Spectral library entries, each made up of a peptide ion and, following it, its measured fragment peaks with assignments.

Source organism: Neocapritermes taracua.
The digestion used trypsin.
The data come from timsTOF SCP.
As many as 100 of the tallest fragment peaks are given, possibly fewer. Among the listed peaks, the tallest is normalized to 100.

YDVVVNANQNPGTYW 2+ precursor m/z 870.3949
205.0981,1.3 (y1+);265.1167,1.7 (internal TY);279.0963,10.9 (b2+);350.1681,2.5 (a3+);352.1518,1.6;368.1572,40.4 (y2+);378.1626,28.9 (b3+);391.1952,2.8;
401.1757,3.0;413.2350,4.1 (internal DVVV);419.1876,6.0 (internal PGTY);428.1814,2.1 (internal NANQ);432.2096,2.2;449.2337,7.2 (a4+);459.2239,1.6 (b4-H2O+);469.2032,2.7 (y3+);
477.2292,36.1 (b4+);480.1845,1.3;498.2160,1.4;515.2087,1.4;515.2216,1.3;525.2008,1.3;526.2244,4.3 (y4+);527.2477,1.5;
527.2631,1.4;531.2744,1.5;533.2281,3.5;542.2242,6.9;548.3013,6.3 (a5+);576.2969,24.1 (b5+);577.2720,1.4;592.2700,1.7;
594.2594,3.6;605.2643,8.1 (y5-H2O+);612.2682,2.1;623.2764,100.0 (y5+);626.7782,1.4;641.2938,4.7;643.2790,1.6;645.2816,2.2;
645.3189,1.7;662.3099,5.4;665.2946,2.7;669.3040,3.2;672.8216,1.6;673.3138,2.9 (b6-NH3+);677.8155,5.5;679.2713,1.3;
683.3024,2.0;690.3402,11.2 (b6+);696.2925,1.7;716.3492,1.4;719.3115,2.8 (y6-H2O+);737.3192,18.2 (y6+);741.3635,1.6;744.3489,7.0 (b7-NH3+);
757.3131,3.1;761.3749,18.8 (b7+);768.3515,1.9;775.3251,3.1;779.3354,4.2;780.3159,2.6;797.3458,3.3;829.3603,1.3;
838.9069,1.2;847.3645,1.5 (y7-H2O+);858.3872,2.1 (b8-NH3+);860.4376,2.5;865.3735,4.7 (y7+);875.4149,5.7 (b8+);879.4080,1.4;942.3993,2.4;
960.4114,2.9;980.4155,4.7;1003.4782,7.7 (b9+);1015.4150,1.5;1083.4712,2.0;1089.5210,2.4 (a10+);1100.4906,4.3 (b10-NH3+);1101.5135,1.9;
1117.5156,12.9 (b10+);1147.4822,1.3;1164.4967,6.8 (y10+);1214.5734,1.9 (b11+);1255.5667,1.3;1263.5703,2.4 (y11+);1271.5879,3.2 (b12+);1273.5756,3.0;
1320.5632,2.0;1327.6143,2.9;1338.6038,4.4;1354.6130,2.0;1355.6227,9.8;1372.6333,9.5 (b13+);1500.6703,3.0;1517.6846,8.4 (b14-H2O+);
1676.7477,1.3;1704.7400,2.4;1721.7697,9.8;1737.7104,1.9
ID confidence: 99%

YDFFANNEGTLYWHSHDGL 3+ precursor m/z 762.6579
235.1075,16.8;251.1033,45.3 (a2+);267.1483,18.5;279.0954,79.0 (b2+);426.1607,75.7 (b3+);481.2002,11.8 (internal DFFA);498.1798,5.5;515.1880,4.0;
528.2364,28.1 (y5+);545.2308,49.3 (a4+);547.2307,5.0;547.2502,2.1;550.2487,3.6;566.2332,4.5;573.2291,11.5 (b4+);576.2255,15.3;
595.2380,6.1;611.2692,5.5;644.2496,2.3;644.2700,4.2 (b5+);655.2935,4.0;665.2925,27.5 (y6+);666.2760,8.1;699.3145,4.5;
711.3341,4.8;717.3007,5.0;723.3020,5.5;747.3211,11.3;754.3160,8.3;755.8213,6.9;757.3138,7.3;765.3112,6.1;
800.8386,5.2;827.3242,12.3;848.8677,28.8 (y15-NH3++);864.3513,5.5;964.4869,4.8;993.4171,3.8;1127.5162,9.9 (y9+);1154.5356,4.0;
1528.6726,31.3 (y13+);1582.6196,6.6;1625.6854,30.3 (y14-NH3+);1642.7091,53.2 (y14+);1667.7395,4.7;1703.7367,16.2;1713.7440,100.0 (y15+);1727.7098,5.3;
1824.7856,5.8;1843.7920,20.9 (y16-NH3+);1860.8099,57.3 (y16+);1991.7670,2.8;2007.8773,52.9 (y17+);2104.8767,8.7 (y18-H2O+);2110.8784,5.9;2122.8921,13.7 (y18+);
2286.9680,16.1
ID confidence: 99%